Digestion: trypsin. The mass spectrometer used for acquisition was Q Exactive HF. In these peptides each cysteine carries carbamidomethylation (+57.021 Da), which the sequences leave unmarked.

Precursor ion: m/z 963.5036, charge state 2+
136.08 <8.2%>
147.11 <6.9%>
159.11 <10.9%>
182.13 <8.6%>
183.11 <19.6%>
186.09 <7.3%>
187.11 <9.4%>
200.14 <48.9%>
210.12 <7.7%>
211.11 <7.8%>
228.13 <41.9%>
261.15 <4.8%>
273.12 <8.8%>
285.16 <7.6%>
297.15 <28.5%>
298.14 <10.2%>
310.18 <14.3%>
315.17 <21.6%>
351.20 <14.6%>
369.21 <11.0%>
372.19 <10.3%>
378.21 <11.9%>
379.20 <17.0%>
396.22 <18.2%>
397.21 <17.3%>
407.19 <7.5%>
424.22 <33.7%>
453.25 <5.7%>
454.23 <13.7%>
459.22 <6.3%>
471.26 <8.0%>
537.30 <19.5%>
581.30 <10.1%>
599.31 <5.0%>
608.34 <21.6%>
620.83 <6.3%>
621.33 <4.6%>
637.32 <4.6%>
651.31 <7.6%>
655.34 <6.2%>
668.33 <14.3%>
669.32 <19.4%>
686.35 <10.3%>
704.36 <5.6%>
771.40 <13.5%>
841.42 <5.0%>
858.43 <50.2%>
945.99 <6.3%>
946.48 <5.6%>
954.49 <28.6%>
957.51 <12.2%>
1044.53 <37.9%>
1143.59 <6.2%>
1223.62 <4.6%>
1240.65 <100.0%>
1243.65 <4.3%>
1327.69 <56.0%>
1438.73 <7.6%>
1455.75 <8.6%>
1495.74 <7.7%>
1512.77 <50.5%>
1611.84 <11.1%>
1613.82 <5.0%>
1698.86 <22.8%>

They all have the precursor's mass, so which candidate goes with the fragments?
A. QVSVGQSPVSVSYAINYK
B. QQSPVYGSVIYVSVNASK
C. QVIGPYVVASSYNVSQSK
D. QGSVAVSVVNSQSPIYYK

Candidate A.

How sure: 0.99
Peaks accounted for: 1240.65 [y11]; 1327.69 [y12]; 1512.77 [y14]; 858.43 [y7]; 200.14 [a2]; 228.13 [b2]; 1044.53 [y9]; 424.22 [y3]; 954.49 [precursor-18^2]; 297.15 [b3-18]; 1698.86 [y16]; 608.34 [y5]; 315.17 [b3]; 537.30 [y4]; 669.32 [b7-17]; 396.22 [b4-18]; 397.21 [b4-17]; 668.33 [b7-18]; 310.18 [y2]; 454.23 [b5-17]; 771.40 [y6]; 957.51 [y8]; 1611.84 [y15]; 159.11 [int(VS-28)]; 372.19 [int(SVGQ)]; 686.35 [b7]; 298.14 [b3-17]; 581.30 [b6-18]; 187.11 [int(VS)]; 273.12 [int(GQS)]; 1455.75 [y13]; 136.08 [imm(Y)]; 471.26 [b5]; 211.11 [b2-17]; 210.12 [b2-18]; 1495.74 [y14-17]; 285.16 [int(VGQ)]; 1438.73 [y13-17]; 407.19 [y3-17]; 186.09 [int(GQ)]; 147.11 [y1]; 620.83 [y11^2]; 655.34 [y12-18^2]; 1143.59 [y10]; 453.25 [b5-18]; 841.42 [y7-17]; 599.31 [b6]; 1223.62 [y11-17]